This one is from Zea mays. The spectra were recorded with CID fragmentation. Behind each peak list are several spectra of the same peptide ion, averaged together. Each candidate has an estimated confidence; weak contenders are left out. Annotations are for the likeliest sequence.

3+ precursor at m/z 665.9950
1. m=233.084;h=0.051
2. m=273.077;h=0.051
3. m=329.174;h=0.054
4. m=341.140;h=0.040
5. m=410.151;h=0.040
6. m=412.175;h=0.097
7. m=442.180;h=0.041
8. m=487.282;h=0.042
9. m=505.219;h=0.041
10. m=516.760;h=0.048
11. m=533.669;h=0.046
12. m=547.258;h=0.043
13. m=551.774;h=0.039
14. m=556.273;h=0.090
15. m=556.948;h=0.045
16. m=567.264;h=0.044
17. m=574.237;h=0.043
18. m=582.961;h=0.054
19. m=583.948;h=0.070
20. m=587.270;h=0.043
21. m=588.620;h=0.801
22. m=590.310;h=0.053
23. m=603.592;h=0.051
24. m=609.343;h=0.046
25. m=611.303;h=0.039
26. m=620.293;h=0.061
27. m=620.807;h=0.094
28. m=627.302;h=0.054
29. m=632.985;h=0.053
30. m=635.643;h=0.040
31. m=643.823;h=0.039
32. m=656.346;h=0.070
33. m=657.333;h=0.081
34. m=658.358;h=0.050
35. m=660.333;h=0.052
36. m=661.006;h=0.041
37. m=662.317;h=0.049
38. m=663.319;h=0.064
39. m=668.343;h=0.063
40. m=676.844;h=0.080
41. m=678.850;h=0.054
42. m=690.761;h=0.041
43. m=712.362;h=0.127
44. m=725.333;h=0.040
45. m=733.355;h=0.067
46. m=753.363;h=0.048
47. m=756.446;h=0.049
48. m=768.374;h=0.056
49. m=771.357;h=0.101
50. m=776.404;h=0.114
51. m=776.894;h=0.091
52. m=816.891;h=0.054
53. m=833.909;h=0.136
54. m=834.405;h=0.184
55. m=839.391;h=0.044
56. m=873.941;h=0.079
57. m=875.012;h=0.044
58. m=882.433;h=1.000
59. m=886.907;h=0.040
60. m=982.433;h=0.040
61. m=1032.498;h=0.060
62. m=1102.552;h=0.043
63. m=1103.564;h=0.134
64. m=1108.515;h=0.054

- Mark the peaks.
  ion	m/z
y6	656.346
y7	771.357
y10	1102.552
y10²⁺	551.774
y11²⁺	620.293
y12²⁺	676.844
y13²⁺	712.362
y14²⁺	776.404
y15²⁺	833.909
y15³⁺	556.273
y16²⁺	882.433
y16³⁺	588.620
b2	233.084
y7-H2O	753.363
y11-H2O²⁺	611.303
y12-NH3²⁺	668.343
y16-NH3²⁺	873.941
b12-NH3²⁺	662.317
int(PDQ)	341.140
int(PDQA)	412.175
y14²⁺+i	776.894
y15²⁺+i	834.405

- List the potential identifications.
  TMPDQALHAFIDHGTVSR
Confidence: confident, 99%